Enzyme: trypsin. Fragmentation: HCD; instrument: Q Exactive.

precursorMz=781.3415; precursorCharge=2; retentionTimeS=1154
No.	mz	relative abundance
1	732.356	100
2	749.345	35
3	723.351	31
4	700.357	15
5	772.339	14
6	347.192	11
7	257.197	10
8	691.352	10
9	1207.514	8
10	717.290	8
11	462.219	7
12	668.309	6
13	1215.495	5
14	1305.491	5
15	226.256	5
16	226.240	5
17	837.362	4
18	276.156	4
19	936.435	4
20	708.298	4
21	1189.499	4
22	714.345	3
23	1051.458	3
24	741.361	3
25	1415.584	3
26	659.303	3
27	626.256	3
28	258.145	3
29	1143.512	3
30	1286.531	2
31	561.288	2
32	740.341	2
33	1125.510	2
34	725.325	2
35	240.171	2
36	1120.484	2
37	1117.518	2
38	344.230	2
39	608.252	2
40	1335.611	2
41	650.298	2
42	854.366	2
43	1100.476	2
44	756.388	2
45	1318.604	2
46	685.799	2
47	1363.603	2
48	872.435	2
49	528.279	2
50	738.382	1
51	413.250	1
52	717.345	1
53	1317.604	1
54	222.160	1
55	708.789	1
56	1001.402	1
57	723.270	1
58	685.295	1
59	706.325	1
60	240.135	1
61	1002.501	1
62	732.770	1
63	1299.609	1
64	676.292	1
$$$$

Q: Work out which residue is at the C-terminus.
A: It is lysine (K).

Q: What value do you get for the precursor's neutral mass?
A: The neutral mass is 1560.668 Da, from (m/z − 1.00728) × 2.

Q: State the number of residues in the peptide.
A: 13 residues long.

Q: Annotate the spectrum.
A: 276.16 [y2]; 347.19 [y3]; 462.22 [y4]; 561.29 [y5]; 837.36 [y7]; 936.44 [y8]; 1051.46 [y9]; 1305.49 [y11]; 257.20 [b2]; 344.23 [b3]; 626.26 [b5]; 725.33 [b6]; 854.37 [b7]; 1001.40 [b8]; 1100.48 [b9]; 1215.50 [b10]; 608.25 [b10++]; 1286.53 [b11]; 1415.58 [b12]; 708.30 [b12++]; 258.15 [y2-H2O]; 872.44 [y8-CH4SO]; 1120.48 [y10-H3PO4]; 1207.51 [y11-H3PO4]; 1335.61 [y12-H3PO4]; 668.31 [y12-H3PO4++]; 708.79 [y12-NH3++]; 240.17 [b2-NH3]; 413.25 [b4-H3PO4]; 528.28 [b5-H3PO4]; 756.39 [b7-H3PO4]; 1002.50 [b9-H3PO4]; 1117.52 [b10-H3PO4]; 1317.60 [b12-H3PO4]; 659.30 [b12-H3PO4++]; 732.36 [p-H3PO4++]; 749.35 [p-CH4SO++]; 772.34 [p-H2O++]; 1318.60 [b12-H3PO4 isotope]

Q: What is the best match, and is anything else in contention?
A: KKSS[Phospho]DVEM[Oxidation]VDAEK, probability 0.95

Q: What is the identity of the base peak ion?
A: It is p-H3PO4++ at m/z 732.356: the whole peptide after loss of phosphoric acid.

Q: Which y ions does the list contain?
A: y2, y3, y4, y5, y7, y8, y9 and y11.

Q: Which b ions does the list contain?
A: b2, b3, b5, b6, b7, b8, b9, b10, b11 and b12.

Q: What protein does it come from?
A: Nucleolin 1 (NUCL1, Q9FVQ1), residues 267 to 279 (other genes whose proteins hold it: 3).